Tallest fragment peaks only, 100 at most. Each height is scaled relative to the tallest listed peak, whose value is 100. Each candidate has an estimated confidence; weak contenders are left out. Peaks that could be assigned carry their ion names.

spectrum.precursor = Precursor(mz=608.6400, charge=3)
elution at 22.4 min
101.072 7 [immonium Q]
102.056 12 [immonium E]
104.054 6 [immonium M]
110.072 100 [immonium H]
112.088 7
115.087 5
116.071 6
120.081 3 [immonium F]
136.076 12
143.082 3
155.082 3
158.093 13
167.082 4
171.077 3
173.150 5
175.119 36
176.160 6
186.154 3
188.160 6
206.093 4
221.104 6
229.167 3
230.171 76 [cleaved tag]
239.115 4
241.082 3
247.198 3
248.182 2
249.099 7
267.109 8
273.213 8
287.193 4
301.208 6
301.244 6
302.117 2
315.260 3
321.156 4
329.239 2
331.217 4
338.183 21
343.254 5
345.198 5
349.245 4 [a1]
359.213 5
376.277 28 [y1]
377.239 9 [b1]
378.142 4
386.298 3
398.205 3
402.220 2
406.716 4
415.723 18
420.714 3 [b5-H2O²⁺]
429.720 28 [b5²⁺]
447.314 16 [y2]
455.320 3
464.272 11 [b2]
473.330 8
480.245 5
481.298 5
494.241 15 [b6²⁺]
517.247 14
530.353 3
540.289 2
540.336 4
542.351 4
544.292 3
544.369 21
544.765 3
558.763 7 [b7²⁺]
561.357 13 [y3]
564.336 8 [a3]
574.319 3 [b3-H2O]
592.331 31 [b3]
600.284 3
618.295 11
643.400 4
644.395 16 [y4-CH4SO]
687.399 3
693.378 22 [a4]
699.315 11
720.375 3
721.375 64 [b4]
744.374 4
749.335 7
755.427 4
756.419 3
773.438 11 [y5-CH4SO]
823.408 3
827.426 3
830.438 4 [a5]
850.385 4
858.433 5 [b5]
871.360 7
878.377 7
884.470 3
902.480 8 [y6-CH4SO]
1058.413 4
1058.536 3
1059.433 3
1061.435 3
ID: [TMT6plex]-FSQEHEEM[Oxidation]NAK[TMT6plex]
Estimated probability: 99%
Competing matches: none close
Formula: C72[13C]8H124N18[15N]2O26S
Error: +3.1 ppm
Protein match: Filamin-A-interacting protein 1 (Filip1, Q9CS72)
Position in protein: 310-320
Protein's organism: Mus musculus
Precursor neutral mass: 1822.898 Da

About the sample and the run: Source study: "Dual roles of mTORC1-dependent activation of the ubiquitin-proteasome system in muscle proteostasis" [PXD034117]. This sample is of Mus musculus origin. Experimental condition: material: skeletal muscle. Peptides were generated by digestion with trypsin. Spectra from Q Exactive HF.